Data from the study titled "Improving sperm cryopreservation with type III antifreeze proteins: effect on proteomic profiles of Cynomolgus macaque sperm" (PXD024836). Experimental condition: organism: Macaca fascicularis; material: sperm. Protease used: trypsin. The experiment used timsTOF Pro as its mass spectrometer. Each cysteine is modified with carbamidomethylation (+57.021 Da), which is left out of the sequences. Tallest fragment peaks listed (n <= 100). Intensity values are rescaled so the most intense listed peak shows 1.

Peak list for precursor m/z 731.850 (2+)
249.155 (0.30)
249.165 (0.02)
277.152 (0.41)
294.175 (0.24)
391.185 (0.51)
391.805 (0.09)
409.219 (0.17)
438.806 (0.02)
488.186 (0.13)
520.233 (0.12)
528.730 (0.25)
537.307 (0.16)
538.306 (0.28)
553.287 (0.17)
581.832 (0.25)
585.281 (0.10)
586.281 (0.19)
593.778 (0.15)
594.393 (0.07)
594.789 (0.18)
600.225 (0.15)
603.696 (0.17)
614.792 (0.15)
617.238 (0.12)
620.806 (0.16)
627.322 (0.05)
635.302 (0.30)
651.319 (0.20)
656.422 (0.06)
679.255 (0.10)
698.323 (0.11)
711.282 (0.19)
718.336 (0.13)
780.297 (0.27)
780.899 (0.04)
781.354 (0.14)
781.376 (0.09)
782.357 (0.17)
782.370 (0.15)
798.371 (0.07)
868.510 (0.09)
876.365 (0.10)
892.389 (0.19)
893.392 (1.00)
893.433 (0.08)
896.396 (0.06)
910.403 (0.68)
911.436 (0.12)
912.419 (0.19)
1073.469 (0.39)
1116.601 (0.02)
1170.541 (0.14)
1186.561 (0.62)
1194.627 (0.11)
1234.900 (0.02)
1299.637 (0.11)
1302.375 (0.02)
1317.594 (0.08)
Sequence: YLLYEDEKDFK (prob. 0.99)
Modifications: none
Calculated monoisotopic mass: 1461.7028 Da
Order not fixed by the main ion series: D6-E7, K8-D9, F10-K11
Fragment assignments:
m/z 893.392: y7-NH3
m/z 910.403: y7
m/z 1186.561: y9
m/z 391.185: y6 2+
m/z 277.152: b2
m/z 1073.469: y8
m/z 249.155: a2
m/z 528.730: y8-NH3 2+
m/z 294.175: y2
m/z 892.389: y7-H2O
m/z 553.287: b4
m/z 537.307: y4
m/z 593.778: y9 2+
m/z 520.233: int(EKDF)
m/z 1299.637: y10
m/z 585.281: b9 2+
m/z 781.376: y6